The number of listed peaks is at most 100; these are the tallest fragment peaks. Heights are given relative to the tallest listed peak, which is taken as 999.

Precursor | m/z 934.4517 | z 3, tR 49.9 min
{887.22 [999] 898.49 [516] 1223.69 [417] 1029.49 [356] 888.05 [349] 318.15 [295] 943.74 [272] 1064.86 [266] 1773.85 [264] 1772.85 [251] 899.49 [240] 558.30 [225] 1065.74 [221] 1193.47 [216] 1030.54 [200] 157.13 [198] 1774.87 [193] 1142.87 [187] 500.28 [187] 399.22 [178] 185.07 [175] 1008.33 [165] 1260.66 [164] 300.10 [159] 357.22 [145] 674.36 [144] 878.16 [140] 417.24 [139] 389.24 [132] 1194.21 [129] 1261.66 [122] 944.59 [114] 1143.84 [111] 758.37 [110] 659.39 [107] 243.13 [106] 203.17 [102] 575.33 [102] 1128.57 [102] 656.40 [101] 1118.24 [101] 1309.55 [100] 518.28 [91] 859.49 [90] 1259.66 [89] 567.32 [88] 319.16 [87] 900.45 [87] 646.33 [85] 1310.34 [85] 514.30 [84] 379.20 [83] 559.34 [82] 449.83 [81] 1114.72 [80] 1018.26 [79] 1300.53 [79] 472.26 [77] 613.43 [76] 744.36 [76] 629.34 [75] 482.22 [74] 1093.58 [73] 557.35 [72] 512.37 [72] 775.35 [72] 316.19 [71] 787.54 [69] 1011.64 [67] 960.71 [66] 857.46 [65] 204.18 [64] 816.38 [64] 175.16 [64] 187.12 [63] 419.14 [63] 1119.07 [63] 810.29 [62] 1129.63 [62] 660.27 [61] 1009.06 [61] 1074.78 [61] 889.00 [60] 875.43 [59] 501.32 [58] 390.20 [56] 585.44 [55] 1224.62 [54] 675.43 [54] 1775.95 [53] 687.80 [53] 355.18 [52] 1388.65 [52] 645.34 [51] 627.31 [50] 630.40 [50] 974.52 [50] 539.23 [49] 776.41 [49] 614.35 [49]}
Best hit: TTDVTGVIEIPEGTEMVMPGDHITMK
Chance of being right: 0.99
Modified residues: none
Elemental formula: C119H197N29O42S3
Calculated monoisotopic mass: 2800.3333 Da
Share of listed intensity explained: 52%
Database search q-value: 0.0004
Protein match: Elongation factor Tu (tuf, B8I5N8)
Location: 341-366
Species: Ruminiclostridium cellulolyticum
Neutral mass: 2800.333 Da
Residues the ladder does not order: E9-T14, P19-G20, H22-I23, T24-K26
What each peak is: 887.22 is b17++ or y16++; 898.49 is y8; 1029.49 is y9; 318.15 is b3; 943.74 is y17++ or b18-H2O++; 1064.86 is y19++; 1772.85 is y16 or b17; 899.49 is y8 isotope; 1193.47 is y22++; 1030.54 is y9 isotope; 1142.87 is y21++; 500.28 is b5-H2O; 399.22 is b4-H2O; 185.07 is b2-H2O; 1008.33 is y18++; 300.10 is b3-H2O; 674.36 is b7; 878.16 is b17-H2O++ or y16-H2O++; 417.24 is b4; 389.24 is a4; 203.17 is b2; 575.33 is b6; 1128.57 is y10; 656.40 is b7-H2O; 518.28 is b5; 1259.66 is y11; 646.33 is a7; 379.20 is y3; 449.83 is y8++; 744.36 is y6; 629.34 is y5; 557.35 is b6-H2O; 787.54 is b8; 175.16 is a2; 1129.63 is y10 isotope; 501.32 is b5-H2O isotope; 675.43 is b7 isotope; 1388.65 is y12

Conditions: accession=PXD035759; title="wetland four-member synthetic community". Conditions of this sample: organism: Ruminiclostridium cellulolyticum + Desulfovibrio vulgaris + Methanospirillum hungatei + Methanosaeta concilii; strain: H10 + Hildenborough + JF-1 + GP6; material: cells (quad-culture cell pellet); medium: modified VM medium with 10 g/L cellulose. Peptides were generated by digestion with trypsin. Spectra from LTQ Orbitrap Elite, fragmentation method HCD. Fragment tolerance: 0.5 m/z.